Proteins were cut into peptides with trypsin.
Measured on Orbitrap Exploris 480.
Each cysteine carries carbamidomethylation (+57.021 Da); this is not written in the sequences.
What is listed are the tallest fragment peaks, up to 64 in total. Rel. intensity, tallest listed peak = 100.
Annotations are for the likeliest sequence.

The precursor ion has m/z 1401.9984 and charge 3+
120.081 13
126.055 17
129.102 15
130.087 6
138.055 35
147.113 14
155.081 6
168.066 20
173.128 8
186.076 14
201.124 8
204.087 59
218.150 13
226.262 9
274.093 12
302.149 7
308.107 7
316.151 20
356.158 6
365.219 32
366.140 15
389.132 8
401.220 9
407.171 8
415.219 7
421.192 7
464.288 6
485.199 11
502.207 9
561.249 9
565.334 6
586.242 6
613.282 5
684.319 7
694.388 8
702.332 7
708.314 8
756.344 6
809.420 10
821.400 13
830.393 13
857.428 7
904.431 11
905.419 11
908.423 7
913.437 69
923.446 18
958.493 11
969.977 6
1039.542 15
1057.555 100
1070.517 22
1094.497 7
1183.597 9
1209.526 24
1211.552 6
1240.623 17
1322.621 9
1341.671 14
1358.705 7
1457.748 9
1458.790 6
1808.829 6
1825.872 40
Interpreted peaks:
m/z 120.08: immonium F
m/z 129.10: y1-H2O
m/z 130.09: y1-NH3
m/z 147.11: y1
m/z 155.08: internal-PG
m/z 173.13: a2
m/z 201.12: b2
m/z 218.15: y2
m/z 302.15: internal-PGF
m/z 308.11: internal-CF
m/z 316.15: b3
m/z 356.16: internal-PGSN
m/z 365.22: y3
m/z 389.13: internal-SADD
m/z 401.22: internal-VPGF
m/z 415.22: b4
m/z 421.19: internal-CFL
m/z 464.29: y4
m/z 485.20: internal-PGSNE
m/z 561.25: internal-PGFVC
m/z 565.33: y5
m/z 613.28: b6-H2O
m/z 684.32: b7-H2O
m/z 702.33: b7
m/z 708.31: internal-PGFVCF
m/z 830.39: b8
m/z 904.43: y17-H2O^2
m/z 913.44: y17^2
m/z 923.45: y8
m/z 958.49: b9
m/z 969.98: y18^2
m/z 1039.54: b10-H2O
m/z 1057.56: b10
m/z 1070.52: y9
m/z 1183.60: y10
m/z 1240.62: y11
m/z 1341.67: y12
m/z 1358.71: b13
m/z 1808.83: y17-NH3
m/z 1825.87: y17
Potential peptides:
  SIDVSEAQKVPGFVCFLSADDIPGSNETGLFNDETVFAK (prob. 90%)
Mods: only the fixed ones
Chemical formula: C186H283N45O64S
Calculated mass: 4202.9994 Da
Stretches of unproven order: S1-I2, S5-A7, P11-F13, V14-D21, P23-E27, N32-E34